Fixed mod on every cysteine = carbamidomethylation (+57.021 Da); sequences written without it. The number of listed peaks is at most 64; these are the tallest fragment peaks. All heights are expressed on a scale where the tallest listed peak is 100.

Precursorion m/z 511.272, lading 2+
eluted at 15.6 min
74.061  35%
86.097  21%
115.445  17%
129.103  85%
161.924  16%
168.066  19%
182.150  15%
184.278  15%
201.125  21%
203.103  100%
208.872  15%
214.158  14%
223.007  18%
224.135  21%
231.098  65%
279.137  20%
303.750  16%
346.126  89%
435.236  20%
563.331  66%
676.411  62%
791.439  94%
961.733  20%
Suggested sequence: TEDIKRPY [near certain]
Theoretical neutral mass: 1020.5240 Da
Cleavages seen: 5 of 7
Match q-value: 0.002
Order not fixed by the main ion series: T1-E2, P7-Y8
Explained peaks: 279.137 y(2), 435.236 y(3), 563.331 y(4), 676.411 y(5), 791.439 y(6), 231.098 b(2), 346.126 b(3), 74.061 a(1), 203.103 a(2), 86.097 immonium L/I

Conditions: Species: Sordaria macrospora. Sample conditions: genotype: wild type; medium: SWG medium. The peptides come from proteins digested with trypsin. Acquisition details: instrument Q Exactive HF, fragmentation HCD.